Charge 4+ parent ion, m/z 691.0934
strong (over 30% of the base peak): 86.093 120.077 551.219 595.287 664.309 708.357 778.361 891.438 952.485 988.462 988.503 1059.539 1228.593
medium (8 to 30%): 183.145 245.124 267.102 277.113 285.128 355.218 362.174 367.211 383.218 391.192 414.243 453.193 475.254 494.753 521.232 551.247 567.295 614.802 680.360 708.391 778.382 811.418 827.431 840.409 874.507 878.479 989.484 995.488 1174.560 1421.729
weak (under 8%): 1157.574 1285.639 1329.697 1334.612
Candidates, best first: {"IHESAGLPFFEIFVDAPLNIC[Carbamidomethyl]ESR": "confident"}
Mods: carbamidomethylation on C21 | Chemical formula: C126H189N31O37S | Error: -4.9 ppm | Intensity explained: 58% | Bonds covered: 12 of 23 | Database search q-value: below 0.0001 | Taxon: Homo sapiens | Residues whose order the peaks leave open: I1-G6, P8-F9, F10-E11, I12-V14, E22-R24
Labelled peaks: [(708.36, "b7"), (988.50, "y8"), (778.36, "y6"), (551.22, "y4"), (891.44, "y7"), (664.31, "y5"), (595.29, "b6"), (1228.59, "b11"), (952.49, "b9"), (1059.54, "y9"), (1174.56, "y10"), (362.17, "int(FVD)"), (245.12, "y2-NH3"), (494.75, "y8 2+"), (391.19, "y3"), (475.25, "int(IFVD)"), (614.80, "b11 2+"), (1285.64, "b23-NH3 2+")]

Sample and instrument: The biological source of the sample is Homo sapiens. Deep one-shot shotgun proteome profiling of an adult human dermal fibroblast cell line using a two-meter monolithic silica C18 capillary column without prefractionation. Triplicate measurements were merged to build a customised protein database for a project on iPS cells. The enzyme used for digestion was trypsin. Note that the instrument was TripleTOF 5600.